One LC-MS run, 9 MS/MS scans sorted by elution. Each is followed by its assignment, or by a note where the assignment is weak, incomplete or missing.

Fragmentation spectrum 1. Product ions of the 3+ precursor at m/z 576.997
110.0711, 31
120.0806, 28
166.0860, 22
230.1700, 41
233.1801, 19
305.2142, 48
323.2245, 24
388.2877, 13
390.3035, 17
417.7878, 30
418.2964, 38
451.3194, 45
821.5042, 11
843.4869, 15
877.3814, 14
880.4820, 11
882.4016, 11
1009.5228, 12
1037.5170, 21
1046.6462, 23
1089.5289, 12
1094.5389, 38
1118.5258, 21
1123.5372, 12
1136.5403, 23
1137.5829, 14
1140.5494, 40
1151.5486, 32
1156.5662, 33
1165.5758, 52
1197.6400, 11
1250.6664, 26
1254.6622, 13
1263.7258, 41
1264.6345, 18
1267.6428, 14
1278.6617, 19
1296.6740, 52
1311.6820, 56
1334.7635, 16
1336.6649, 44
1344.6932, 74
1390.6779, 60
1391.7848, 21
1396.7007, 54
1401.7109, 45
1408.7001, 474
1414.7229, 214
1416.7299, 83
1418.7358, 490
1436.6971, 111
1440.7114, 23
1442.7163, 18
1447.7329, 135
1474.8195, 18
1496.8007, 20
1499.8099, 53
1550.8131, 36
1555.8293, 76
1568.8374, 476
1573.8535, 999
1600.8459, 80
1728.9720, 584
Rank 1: [TMTpro]-LGGPQEEQIK[TMTpro] + a sodium ion in place of a proton (+21.982 Da) (site open)
P(correct): 0.40
Close rivals: none
Ion assignments:
mz,ion
451.3194,y1
843.4869,y4
1197.6400,y7
1254.6622,y8
1311.6820,y9
418.2964,b1
1037.5170,b7
1165.5758,b8
1278.6617,b9
390.3035,a1
1009.5228,a7
1137.5829,a8
1250.6664,a9
1728.9720,precursor
305.2142,tag ion

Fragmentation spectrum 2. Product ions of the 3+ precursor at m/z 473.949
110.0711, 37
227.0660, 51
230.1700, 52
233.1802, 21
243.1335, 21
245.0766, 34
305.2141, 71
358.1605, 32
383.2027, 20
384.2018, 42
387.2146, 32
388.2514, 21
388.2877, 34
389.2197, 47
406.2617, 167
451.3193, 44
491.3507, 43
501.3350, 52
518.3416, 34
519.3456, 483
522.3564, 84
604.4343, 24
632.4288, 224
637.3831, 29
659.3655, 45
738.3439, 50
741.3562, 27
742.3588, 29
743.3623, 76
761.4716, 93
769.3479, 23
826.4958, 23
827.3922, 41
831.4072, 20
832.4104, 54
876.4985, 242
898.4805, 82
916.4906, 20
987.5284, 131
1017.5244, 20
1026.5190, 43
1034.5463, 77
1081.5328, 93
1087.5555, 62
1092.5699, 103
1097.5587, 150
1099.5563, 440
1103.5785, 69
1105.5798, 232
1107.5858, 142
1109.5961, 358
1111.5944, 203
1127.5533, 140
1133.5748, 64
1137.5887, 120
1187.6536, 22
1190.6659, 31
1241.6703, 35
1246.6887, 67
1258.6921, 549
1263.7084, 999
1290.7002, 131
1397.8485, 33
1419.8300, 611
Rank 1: [TMTpro]-TIIEDAK[TMTpro] with a sodium ion in place of a proton (+21.982 Da) (unlocalised)
P(correct): 0.90
Close rivals: none
From protein: MICOS complex subunit Mic60 (Immt, Q3KR86) | Taxon: Rattus norvegicus
Ion assignments:
mz,ion
451.3193,y1
522.3564,y2
659.3655,y3
406.2617,b1
519.3456,b2
632.4288,b3
761.4716,b4
898.4805,b5
501.3350,b2-H2O
491.3507,a2
604.4343,a3
1419.8300,precursor
305.2141,tag ion

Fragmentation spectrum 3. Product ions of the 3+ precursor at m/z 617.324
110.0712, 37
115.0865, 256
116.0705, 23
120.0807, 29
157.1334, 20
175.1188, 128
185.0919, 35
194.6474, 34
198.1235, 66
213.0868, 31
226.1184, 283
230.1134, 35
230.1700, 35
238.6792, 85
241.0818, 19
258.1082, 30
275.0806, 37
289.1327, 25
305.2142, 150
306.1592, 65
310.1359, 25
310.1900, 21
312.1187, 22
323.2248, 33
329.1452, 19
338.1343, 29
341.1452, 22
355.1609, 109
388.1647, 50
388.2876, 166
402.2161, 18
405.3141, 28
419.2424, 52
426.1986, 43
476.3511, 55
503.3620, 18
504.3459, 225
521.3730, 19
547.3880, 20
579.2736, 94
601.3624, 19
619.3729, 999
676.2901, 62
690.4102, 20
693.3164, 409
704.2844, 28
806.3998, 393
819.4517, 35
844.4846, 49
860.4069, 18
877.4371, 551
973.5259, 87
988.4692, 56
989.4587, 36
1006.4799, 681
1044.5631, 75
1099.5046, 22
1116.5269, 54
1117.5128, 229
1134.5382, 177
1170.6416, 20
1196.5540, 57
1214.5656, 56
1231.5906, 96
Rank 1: K[TMTpro]ADPQEAINC[Carbamidomethyl]LMR
P(correct): 0.65
Close rivals: [TMTpro]-KADPQEAINC[Carbamidomethyl]LMR (prob. 0.35)
The fragments leave the site open.
From protein: Alpha-soluble NSF attachment protein (Napa, P54921) | Taxon: Rattus norvegicus
Ion assignments (top candidate):
mz,ion
175.1188,y1
306.1592,y2
419.2424,y3
579.2736,y4
693.3164,y5
806.3998,y6
877.4371,y7
1006.4799,y8
1134.5382,y9
1231.5906,y10
504.3459,b2
619.3729,b3
310.1900,b3²⁺
844.4846,b5
973.5259,b6
1044.5631,b7
289.1327,y2-NH3
402.2161,y3-NH3
676.2901,y5-NH3
860.4069,y7-NH3
988.4692,y8-H2O
989.4587,y8-NH3
1116.5269,y9-H2O
1117.5128,y9-NH3
1214.5656,y10-NH3
601.3624,b3-H2O
405.3141,a1
476.3511,a2
185.0919,internal-DP-CO
198.1235,internal-PQ-CO
213.0868,internal-DP
226.1184,internal-PQ
230.1134,internal-QE-CO
258.1082,internal-QE
275.0806,internal-NC[Carbamidomethyl]
329.1452,internal-QEA
341.1452,internal-DPQ
355.1609,internal-PQE
388.1647,internal-INC[Carbamidomethyl]
426.1986,internal-PQEA
305.2142,tag ion

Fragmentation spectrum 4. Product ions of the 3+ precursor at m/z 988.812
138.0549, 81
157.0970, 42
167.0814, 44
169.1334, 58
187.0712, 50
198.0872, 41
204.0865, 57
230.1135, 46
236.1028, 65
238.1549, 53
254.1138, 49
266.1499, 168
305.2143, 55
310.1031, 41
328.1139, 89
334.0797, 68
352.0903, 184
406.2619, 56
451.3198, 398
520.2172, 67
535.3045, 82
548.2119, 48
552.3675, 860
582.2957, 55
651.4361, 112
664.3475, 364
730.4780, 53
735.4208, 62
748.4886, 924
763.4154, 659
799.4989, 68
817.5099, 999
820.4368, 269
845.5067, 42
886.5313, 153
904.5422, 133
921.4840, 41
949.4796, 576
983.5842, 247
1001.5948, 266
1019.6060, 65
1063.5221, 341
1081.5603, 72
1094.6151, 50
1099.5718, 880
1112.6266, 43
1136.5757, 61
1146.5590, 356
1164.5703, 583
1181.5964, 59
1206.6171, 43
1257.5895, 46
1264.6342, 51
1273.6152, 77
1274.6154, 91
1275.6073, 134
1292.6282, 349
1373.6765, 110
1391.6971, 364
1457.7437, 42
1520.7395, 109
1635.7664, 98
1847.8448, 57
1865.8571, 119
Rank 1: [TMTpro]-TEEVGENTQVEDTEPSS[Phospho]PVTK[TMTpro]
P(correct): 0.98
Close rivals: none
Matched intensity: 85% | From protein: TP53-binding protein 1 (Tp53bp1, F1M842) | Taxon: Rattus norvegicus
Ion assignments:
mz,ion
451.3198,y1
552.3675,y2
651.4361,y3
748.4886,y4
1099.5718,y7
406.2619,b1
535.3045,b2
664.3475,b3
763.4154,b4
820.4368,b5
949.4796,b6
1063.5221,b7
1164.5703,b8
1292.6282,b9
1391.6971,b10
1520.7395,b11
1635.7664,b12
1865.8571,b14
730.4780,y4-H2O
817.5099,y5-H3PO4
904.5422,y6-H3PO4
1001.5948,y7-H3PO4
1081.5603,y7-H2O
1146.5590,b8-H2O
1274.6154,b9-H2O
1275.6073,b9-NH3
1373.6765,b10-H2O
1847.8448,b14-H2O
735.4208,a4
921.4840,a6
1136.5757,a8
1264.6342,a9
157.0970,internal-VG
187.0712,internal-GE
230.1135,internal-TQ
334.0797,internal-PSS[Phospho]-H2O
352.0903,internal-PSS[Phospho]
548.2119,internal-PSS[Phospho]PV
305.2143,tag ion

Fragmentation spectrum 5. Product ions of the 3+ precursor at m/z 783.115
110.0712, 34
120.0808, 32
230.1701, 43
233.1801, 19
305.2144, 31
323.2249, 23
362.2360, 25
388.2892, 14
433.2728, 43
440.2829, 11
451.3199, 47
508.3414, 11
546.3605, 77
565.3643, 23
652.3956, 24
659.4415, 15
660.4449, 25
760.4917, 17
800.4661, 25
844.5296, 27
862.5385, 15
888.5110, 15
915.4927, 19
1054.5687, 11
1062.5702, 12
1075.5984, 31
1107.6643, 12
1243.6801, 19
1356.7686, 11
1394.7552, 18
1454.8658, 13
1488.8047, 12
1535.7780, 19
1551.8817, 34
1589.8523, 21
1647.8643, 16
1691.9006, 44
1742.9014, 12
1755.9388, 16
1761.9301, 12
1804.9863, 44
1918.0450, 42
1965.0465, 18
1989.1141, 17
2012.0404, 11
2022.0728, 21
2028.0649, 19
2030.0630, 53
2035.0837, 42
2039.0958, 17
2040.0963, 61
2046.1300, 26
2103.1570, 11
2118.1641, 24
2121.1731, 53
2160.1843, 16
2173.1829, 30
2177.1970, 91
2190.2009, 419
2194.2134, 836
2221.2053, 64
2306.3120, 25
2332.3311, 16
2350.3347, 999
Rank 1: [TMTpro]-GAILTTMLATRN[Deamidated]FSGGK[TMTpro]
P(correct): 0.90
Close rivals: none
Matched intensity: 9% | From protein: Calcium/calmodulin-dependent protein kinase type II subunit alpha (Camk2a, P11275) | Taxon: Rattus norvegicus
Ion assignments:
mz,ion
451.3199,y1
508.3414,y2
565.3643,y3
652.3956,y4
362.2360,b1
433.2728,b2
546.3605,b3
659.4415,b4
760.4917,b5
120.0808,immonium F
305.2144,tag ion

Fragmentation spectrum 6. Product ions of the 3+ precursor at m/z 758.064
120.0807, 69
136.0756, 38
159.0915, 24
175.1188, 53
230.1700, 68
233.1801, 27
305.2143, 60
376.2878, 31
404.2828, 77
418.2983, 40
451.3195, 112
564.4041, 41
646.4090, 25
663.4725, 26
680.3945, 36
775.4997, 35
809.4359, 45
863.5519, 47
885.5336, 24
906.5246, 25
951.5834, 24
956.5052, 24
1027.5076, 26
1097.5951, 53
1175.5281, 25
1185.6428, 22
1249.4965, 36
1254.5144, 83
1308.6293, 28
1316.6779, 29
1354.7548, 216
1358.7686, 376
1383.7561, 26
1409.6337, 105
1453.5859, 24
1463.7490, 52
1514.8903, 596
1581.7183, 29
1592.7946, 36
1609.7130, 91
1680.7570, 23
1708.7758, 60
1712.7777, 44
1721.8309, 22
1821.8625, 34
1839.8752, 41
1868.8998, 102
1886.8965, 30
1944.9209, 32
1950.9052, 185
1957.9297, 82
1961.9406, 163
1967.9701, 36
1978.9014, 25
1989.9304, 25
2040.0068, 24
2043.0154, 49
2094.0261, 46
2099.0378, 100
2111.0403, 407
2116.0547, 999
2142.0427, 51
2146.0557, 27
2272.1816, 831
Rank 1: [TMTpro]-VFEEFMQGDAEVLK[TMTpro] + a sodium ion in place of a proton (+21.982 Da) (site open)
P(correct): 0.90
Close rivals: none
From protein: Inositol-trisphosphate 3-kinase A (Itpka, P17105) | Taxon: Rattus norvegicus
Ion assignments:
mz,ion
451.3195,y1
564.4041,y2
663.4725,y3
863.5519,y5
1185.6428,y8
1316.6779,y9
1463.7490,y10
1592.7946,y11
1721.8309,y12
1868.8998,y13
404.2828,b1
680.3945,b3
809.4359,b4
956.5052,b5
1409.6337,b9
1609.7130,b11
1708.7758,b12
1821.8625,b13
376.2878,a1
1581.7183,a11
2272.1816,precursor
120.0807,immonium F
305.2143,tag ion

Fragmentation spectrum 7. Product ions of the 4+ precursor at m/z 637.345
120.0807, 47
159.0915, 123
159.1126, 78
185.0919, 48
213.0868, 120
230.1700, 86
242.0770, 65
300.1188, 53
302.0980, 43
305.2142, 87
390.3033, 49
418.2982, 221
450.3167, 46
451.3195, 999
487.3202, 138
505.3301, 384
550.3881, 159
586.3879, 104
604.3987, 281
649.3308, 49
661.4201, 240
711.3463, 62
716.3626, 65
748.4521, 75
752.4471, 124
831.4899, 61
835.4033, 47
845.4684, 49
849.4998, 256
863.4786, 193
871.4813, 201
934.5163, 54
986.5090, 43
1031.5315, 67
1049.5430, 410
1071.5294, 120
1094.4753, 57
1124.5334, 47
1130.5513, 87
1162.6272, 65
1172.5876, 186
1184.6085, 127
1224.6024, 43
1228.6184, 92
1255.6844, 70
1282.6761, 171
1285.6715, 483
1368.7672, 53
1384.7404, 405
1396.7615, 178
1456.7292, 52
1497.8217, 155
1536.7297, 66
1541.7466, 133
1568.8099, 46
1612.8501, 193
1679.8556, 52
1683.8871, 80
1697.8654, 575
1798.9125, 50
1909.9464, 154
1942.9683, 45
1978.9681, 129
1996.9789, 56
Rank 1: [TMTpro]-ISVGSDADLVIWDPDSVK[TMTpro] plus a sodium ion in place of a proton (+21.982 Da), site not determined
P(correct): 0.90
Close rivals: none
From protein: Dihydropyrimidinase-related protein 2 (Dpysl2, P47942) | Taxon: Rattus norvegicus
Ion assignments:
mz,ion
451.3195,y1
550.3881,y2
752.4471,y4
849.4998,y5
986.5090,y6
1172.5876,y7
1285.6715,y8
1384.7404,y9
1497.8217,y10
1612.8501,y11
1683.8871,y12
1798.9125,y13
1942.9683,y15
418.2982,b1
505.3301,b2
604.3987,b3
661.4201,b4
748.4521,b5
863.4786,b6
934.5163,b7
1049.5430,b8
1162.6272,b9
1697.8654,b13
1909.9464,b15
1996.9789,b16
831.4899,y5-H2O
487.3202,b2-H2O
586.3879,b3-H2O
845.4684,b6-H2O
1031.5315,b8-H2O
1679.8556,b13-H2O
1978.9681,b16-H2O
390.3033,a1
185.0919,internal-PD-CO
213.0868,internal-PD
300.1188,internal-PDS
302.0980,internal-DAD
159.0915,immonium W
305.2142,tag ion

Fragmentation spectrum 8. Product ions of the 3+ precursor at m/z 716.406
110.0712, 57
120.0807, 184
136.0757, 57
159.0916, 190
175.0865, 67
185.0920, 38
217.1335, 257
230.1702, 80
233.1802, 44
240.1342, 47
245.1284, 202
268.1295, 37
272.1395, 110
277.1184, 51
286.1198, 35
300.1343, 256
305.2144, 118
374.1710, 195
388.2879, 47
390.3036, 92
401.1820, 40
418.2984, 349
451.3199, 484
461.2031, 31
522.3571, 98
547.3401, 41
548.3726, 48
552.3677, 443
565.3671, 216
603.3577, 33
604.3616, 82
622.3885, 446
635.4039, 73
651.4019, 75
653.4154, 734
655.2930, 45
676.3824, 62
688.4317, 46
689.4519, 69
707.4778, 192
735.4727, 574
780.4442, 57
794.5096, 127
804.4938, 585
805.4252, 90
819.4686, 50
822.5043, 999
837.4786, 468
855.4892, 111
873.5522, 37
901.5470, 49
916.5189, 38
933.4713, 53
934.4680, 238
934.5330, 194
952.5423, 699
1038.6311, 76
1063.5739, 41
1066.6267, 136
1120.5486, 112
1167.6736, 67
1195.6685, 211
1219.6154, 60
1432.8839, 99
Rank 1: [TMTpro]-LFGLSPFEPW[Oxidation]TTK[TMTpro]
P(correct): 0.75
Close rivals: none
Ion assignments:
mz,ion
451.3199,y1
552.3677,y2
653.4154,y3
855.4892,y4
952.5423,y5
418.2984,b1
565.3671,b2
622.3885,b3
735.4727,b4
822.5043,b5
1066.6267,b7
1195.6685,b8
635.4039,y3-H2O
837.4786,y4-H2O
934.5330,y5-H2O
1063.5739,y6-H2O
804.4938,b5-H2O
901.5470,b6-H2O
390.3036,a1
707.4778,a4
794.5096,a5
1038.6311,a7
1167.6736,a8
185.0920,internal-SP
217.1335,internal-PF-CO
245.1284,internal-PF
272.1395,internal-PW[Oxidation]-CO
277.1184,internal-FE
300.1343,internal-PW[Oxidation]
374.1710,internal-PFE
401.1820,internal-PW[Oxidation]T
461.2031,internal-SPFE
120.0807,immonium F
159.0916,immonium W
305.2144,tag ion

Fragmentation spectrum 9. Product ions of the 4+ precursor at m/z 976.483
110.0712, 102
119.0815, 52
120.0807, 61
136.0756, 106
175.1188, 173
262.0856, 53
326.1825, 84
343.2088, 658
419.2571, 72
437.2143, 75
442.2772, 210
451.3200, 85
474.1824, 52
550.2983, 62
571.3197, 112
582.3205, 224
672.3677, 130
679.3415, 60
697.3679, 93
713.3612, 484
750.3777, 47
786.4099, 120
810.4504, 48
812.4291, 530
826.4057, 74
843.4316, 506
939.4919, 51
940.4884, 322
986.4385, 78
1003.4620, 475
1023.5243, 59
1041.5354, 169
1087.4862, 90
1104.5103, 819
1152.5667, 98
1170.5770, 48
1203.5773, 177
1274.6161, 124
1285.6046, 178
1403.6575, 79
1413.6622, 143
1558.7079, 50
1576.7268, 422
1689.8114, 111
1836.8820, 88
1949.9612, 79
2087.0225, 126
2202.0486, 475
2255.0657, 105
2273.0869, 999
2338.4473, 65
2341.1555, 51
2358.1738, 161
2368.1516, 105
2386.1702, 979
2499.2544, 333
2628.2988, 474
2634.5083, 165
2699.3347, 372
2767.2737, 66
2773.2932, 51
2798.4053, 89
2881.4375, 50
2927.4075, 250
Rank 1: [TMTpro]-NYMVQTEDQYIFIHDALLEAVTC[Carbamidomethyl]GNTEVPAR isolated at M+1
P(correct): 0.99
Close rivals: none
Matched intensity: 91% | From protein: protein-tyrosine-phosphatase (Ptprd, A0ABK0LD14) | Taxon: Rattus norvegicus
Ion assignments:
mz,ion
175.1188,y1
343.2088,y3
442.2772,y4
571.3197,y5
672.3677,y6
786.4099,y7
843.4316,y8
1003.4620,y9
1104.5103,y10
1203.5773,y11
1274.6161,y12
1403.6575,y13
419.2571,b1
582.3205,b2
713.3612,b3
812.4291,b4
940.4884,b5
1041.5354,b6
1170.5770,b7
1285.6046,b8
1413.6622,b9
1576.7268,b10
1689.8114,b11
1836.8820,b12
1949.9612,b13
2087.0225,b14
2202.0486,b15
2273.0869,b16
2386.1702,b17
2499.2544,b18
2628.2988,b19
2699.3347,b20
2798.4053,b21
326.1825,y3-NH3
826.4057,y8-NH3
986.4385,y9-NH3
1087.4862,y10-NH3
1023.5243,b6-H2O
1152.5667,b7-H2O
1558.7079,b10-H2O
2255.0657,b16-H2O
2368.1516,b17-H2O
2881.4375,b22-H2O
2358.1738,a17
262.0856,internal-TC[Carbamidomethyl]
437.2143,internal-IHDA
474.1824,internal-QTED
110.0712,immonium H
120.0807,immonium F
136.0756,immonium Y

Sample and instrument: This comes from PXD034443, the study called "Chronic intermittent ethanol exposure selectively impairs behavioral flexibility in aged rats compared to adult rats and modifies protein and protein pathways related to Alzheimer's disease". Source organism: Rattus norvegicus. Sample conditions: material: hippocampus; time: young adult (8 weeks old at start); tmt mix: ethanol gavage and water gavage rats; fraction: 24. Cleavage enzyme: trypsin. For these measurements the instrument was Q Exactive HF.